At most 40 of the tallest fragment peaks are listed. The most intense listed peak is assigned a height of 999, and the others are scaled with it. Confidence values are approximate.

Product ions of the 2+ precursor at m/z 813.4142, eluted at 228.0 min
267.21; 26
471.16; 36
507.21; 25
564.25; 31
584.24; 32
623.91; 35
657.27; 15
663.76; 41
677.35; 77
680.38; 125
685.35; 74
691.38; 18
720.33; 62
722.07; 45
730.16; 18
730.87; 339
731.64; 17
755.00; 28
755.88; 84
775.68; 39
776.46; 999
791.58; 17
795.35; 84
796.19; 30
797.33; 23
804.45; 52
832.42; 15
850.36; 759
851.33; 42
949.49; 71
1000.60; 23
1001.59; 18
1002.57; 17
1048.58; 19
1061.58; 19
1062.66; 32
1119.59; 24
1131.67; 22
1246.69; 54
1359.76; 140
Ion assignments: 267.21 (y2) | 850.36 (y7) | 949.49 (y8) | 1062.66 (y9) | 1119.59 (y10) | 507.21 (b2) | 564.25 (b3) | 677.35 (b4) | 776.46 (b5) | 1002.57 (b7) | 1131.67 (b8) | 1246.69 (b9) | 1359.76 (b10) | 832.42 (y7-18) | 804.45 (prec-18^2) | 851.33 (y7+i)
Suggested sequence: (tmt)-NYGLVPEEDITF [99%]
Elemental formula: C72[13C]4H113N14[15N]O24
Monoisotopic mass: 1624.8187 Da
Error: -3.0 ppm
Share of listed intensity explained: 66%
Backbone bonds with an ion: 8 of 11
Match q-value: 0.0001
Source protein: Deoxynucleoside triphosphate triphosphohydrolase SAMHD1 (Samhd1, D3Z898)
Protein positions: 255-266
Neutral mass: 1624.814 Da
Peptide ends: one end was not made by the enzyme

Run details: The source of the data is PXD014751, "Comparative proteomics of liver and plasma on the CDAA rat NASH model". The sample was sourced from Rattus norvegicus. Recorded for this sample: strain: Han Wistar (RjHan:WI); time: 12 weeks on diet; diet: CDAA and CSAA animals mixed in one TMT plex. Digestion enzyme: trypsin. MS instrument: Orbitrap Fusion Lumos | fragmentation: CID. MS2 resolution: low (0.5 m/z tolerance).